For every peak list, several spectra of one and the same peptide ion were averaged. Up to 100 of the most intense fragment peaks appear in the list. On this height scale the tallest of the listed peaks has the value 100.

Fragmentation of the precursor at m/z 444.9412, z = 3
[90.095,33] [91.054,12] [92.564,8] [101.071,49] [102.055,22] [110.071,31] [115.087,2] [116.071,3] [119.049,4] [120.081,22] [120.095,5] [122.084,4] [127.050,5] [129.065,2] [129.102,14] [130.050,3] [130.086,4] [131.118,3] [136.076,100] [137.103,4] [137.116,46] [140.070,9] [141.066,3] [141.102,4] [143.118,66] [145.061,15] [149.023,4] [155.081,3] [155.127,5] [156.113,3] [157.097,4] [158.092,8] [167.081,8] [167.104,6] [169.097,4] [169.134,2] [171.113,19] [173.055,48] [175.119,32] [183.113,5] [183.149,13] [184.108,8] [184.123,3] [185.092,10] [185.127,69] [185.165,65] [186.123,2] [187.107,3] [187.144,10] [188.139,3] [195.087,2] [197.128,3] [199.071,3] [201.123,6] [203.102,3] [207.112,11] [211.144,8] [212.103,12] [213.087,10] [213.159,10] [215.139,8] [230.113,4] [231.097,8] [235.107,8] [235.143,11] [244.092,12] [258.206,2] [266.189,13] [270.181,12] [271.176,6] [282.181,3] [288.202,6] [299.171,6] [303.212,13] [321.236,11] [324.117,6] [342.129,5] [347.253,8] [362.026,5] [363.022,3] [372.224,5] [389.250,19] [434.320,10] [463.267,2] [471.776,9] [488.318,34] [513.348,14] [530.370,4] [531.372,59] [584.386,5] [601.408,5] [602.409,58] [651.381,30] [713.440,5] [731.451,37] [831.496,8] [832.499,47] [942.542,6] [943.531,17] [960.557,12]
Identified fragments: {"immonium Q": 101.071, "immonium E": 102.055, "y_2++": 156.113, "y_1-NH3+": 158.092, "y_1+": 175.119, "a_2+": 185.165, "b_2+": 213.159, "b_3+": 270.181, "y_5-NH3++": 288.202}
Potential peptides:
* IVGLQTEAPLK(+8)R	very likely
Intensity explained: 15%; Cleavages seen: 4 of 11; From protein: Formate acetyltransferase 1 (pflB, P09373); Protein positions: 97-108; Protein's organism: Escherichia coli

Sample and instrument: Organism of origin: Escherichia coli. Fragmentation type: HCD.